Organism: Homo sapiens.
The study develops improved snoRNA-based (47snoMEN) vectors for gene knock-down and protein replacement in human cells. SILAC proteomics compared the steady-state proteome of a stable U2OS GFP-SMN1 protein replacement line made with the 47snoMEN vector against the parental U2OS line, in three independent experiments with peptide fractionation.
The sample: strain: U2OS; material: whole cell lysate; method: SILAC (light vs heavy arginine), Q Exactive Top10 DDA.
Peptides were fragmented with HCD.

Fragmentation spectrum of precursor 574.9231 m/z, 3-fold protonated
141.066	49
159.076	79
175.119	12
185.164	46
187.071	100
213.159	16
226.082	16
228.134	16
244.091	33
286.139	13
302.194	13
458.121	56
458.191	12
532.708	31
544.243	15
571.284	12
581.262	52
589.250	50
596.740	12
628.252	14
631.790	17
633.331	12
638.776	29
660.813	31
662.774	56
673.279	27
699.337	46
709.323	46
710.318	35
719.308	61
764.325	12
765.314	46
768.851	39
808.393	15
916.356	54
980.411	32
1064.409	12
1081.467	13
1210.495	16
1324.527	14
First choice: GQ[Deamidated]VINETSQHHDDLE
Confidence in the match: 0.99
Elemental formula: C70H107N21O30
Protein: Vimentin (VIM, P08670)
Taxon: Homo sapiens
Observed mass: 1721.747 Da
Peak annotations:
mz,ion
187.071,b2
159.076,a2
719.308,y12²⁺
662.774,y11²⁺
765.314,y6
185.164,internal VI-CO
768.851,y13²⁺
710.318,y12-H2O²⁺
244.091,internal NE
980.411,y8
532.708,y9-NH3²⁺
213.159,internal VI
226.082,internal NE-H2O
228.134,internal IN
1210.495,y10
1324.527,y11
628.252,y5
286.139,b3
1081.467,y9
596.740,y10-H2O²⁺